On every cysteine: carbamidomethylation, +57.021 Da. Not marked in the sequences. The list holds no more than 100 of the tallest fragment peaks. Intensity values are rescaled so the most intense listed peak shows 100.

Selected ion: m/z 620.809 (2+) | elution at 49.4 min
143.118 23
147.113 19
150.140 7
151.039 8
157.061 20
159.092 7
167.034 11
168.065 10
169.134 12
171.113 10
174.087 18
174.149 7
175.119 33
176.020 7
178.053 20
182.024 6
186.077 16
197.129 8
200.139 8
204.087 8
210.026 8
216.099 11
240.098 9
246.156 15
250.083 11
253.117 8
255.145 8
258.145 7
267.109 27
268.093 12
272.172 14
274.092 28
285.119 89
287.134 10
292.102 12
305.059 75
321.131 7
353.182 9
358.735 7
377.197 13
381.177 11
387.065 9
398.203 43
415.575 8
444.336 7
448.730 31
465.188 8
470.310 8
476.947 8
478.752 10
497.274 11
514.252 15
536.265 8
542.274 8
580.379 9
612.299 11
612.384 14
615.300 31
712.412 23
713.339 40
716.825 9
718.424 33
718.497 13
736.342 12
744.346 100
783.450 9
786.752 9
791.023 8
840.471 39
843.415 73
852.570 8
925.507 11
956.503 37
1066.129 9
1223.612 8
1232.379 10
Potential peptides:
* [+27.9949]-QQLVETHMAR	0.90
Monoisotopic mass: 1239.6030 Da
Bond coverage: 9 of 9
Protein match: Amyloid-beta precursor protein (App, P12023)
Taxon: Mus musculus
Order not shown by the fragments: none
Peak identities: b1 157.061 | y1 175.119 | y2 246.156 | b2-H2O 267.109 | b2-NH3 268.093 | b2 285.119 | y3 377.197 | b3-NH3 381.177 | b3 398.203 | y8^2 478.752 | b4 497.274 | y4 514.252 | parent-NH3^2 612.299 | y5 615.300 | y6 744.346 | y7 843.415 | y8 956.503

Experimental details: Sample from Mus musculus. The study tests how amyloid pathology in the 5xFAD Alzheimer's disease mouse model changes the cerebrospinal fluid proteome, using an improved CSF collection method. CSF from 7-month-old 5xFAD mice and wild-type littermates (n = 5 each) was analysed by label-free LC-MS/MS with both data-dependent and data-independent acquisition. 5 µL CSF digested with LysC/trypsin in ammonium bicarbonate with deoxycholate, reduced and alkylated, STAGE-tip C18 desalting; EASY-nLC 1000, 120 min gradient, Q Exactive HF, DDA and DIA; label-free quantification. Recorded for this sample: material: cerebrospinal fluid. Digest: trypsin. Instrument: Q Exactive HF (fragmentation by HCD).